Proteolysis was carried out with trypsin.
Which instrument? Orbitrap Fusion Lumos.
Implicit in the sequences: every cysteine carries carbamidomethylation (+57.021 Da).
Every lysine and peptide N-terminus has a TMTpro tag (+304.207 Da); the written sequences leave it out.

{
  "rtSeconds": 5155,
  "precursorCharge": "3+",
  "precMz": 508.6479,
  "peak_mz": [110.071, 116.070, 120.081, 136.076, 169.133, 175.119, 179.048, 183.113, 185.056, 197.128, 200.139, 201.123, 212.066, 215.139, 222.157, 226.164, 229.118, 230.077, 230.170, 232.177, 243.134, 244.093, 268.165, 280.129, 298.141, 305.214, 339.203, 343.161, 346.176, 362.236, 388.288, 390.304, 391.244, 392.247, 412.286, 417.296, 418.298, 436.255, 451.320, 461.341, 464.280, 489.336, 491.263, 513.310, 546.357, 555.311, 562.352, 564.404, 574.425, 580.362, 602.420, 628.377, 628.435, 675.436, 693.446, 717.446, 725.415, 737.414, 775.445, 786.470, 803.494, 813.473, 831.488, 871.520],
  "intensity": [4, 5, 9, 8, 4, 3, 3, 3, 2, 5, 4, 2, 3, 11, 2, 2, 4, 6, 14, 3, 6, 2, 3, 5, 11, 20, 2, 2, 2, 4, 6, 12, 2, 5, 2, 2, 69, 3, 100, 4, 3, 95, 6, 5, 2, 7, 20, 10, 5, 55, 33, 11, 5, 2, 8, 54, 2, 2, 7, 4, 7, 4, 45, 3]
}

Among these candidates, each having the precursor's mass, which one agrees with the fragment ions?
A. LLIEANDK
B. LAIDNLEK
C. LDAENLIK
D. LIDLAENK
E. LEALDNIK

B fits best. Matched fragment ions of the b and y series: 3 for A, 9 for B, 4 for C, 3 for D and 4 for E.

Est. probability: 99%
Fragment matches: 451.320 y1 | 226.164 y1(2+) | 580.362 y2 | 693.446 y3 | 418.298 b1 | 489.336 b2 | 602.420 b3 | 717.446 b4 | 831.488 b5 | 562.352 y2-H2O | 675.436 y3-H2O | 813.473 b5-H2O | 390.304 a1 | 461.341 a2 | 574.425 a3 | 803.494 a5 | 201.123 int ID-CO | 215.139 int LE-CO | 229.118 int ID | 230.077 int DN | 243.134 int LE | 343.161 int IDN | 305.214 tag ion